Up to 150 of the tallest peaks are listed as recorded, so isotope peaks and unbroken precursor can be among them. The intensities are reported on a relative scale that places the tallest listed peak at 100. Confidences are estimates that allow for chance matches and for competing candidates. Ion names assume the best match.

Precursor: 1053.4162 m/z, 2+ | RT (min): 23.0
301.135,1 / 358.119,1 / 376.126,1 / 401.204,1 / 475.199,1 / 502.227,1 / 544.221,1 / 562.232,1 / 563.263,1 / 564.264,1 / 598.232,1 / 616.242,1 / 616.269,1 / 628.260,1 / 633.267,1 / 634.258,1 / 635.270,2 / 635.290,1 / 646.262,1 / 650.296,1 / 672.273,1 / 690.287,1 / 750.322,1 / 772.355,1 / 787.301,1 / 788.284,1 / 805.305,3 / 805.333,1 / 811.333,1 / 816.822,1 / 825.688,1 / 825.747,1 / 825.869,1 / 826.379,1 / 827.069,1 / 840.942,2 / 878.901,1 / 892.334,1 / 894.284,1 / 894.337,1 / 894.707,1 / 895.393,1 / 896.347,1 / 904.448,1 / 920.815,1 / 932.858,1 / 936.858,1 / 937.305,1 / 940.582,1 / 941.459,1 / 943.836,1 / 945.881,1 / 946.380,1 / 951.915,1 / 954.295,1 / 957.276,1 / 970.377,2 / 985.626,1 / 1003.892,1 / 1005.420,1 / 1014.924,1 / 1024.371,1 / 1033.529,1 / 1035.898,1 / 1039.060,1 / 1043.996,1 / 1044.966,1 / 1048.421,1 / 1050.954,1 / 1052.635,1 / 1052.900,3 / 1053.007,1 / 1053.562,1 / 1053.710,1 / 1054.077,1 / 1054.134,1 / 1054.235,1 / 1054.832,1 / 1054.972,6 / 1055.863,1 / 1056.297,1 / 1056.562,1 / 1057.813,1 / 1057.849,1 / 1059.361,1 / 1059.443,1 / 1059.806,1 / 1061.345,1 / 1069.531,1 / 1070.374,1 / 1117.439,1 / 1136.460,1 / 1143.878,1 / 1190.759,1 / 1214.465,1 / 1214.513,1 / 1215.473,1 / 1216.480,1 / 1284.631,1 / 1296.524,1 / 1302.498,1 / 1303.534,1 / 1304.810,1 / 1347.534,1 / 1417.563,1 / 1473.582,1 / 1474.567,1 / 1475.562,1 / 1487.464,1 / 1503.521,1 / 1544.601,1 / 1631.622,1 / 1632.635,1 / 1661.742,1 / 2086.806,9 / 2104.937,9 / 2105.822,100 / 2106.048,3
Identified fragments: 563.263 (y5), 650.296 (y6 +S), 970.377 (y8 +C(cam)C(cam)), 1117.439 (y9 +F), 1214.465 (y10 +P), 1473.582 (y13 +GDS), 1544.601 (y14 +A), 1631.622 (y15 +S), 945.881 (y17++ +C(cam)V), 376.126 (b3 +NTC(cam)), 475.199 (b4 +V), 562.232 (b5 +S), 633.267 (b6 +A), 690.287 (b7 +G), 805.305 (b8 +D), 892.334 (b9 +S), 1136.460 (b11 +PF), 1296.524 (b12 +C(cam)), 936.858 (y17-H2O++), 358.119 (b3-H2O), 544.221 (b5-H2O), 616.242 (b6-NH3), 672.273 (b7-H2O), 787.301 (b8-H2O), 788.284 (b8-NH3), 2105.822 (precursor), 946.380 (y17++ iso1), 1215.473 (y10 iso1), 1216.480 (y10 iso2), 1632.635 (y15 iso1)
Ranking:
- NTC(cam)VSAGDSPFC(cam)C(cam)STDEAK (low)
Measured neutral mass: 2104.818 Da

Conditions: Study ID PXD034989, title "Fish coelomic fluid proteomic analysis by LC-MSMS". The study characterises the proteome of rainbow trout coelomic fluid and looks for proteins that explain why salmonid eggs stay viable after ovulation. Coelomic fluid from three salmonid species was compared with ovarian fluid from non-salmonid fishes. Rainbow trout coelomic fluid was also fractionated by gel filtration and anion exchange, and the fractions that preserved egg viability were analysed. The sample: organism: Oncorhynchus mykiss. enzyme=trypsin. Recorded on timsTOF Pro.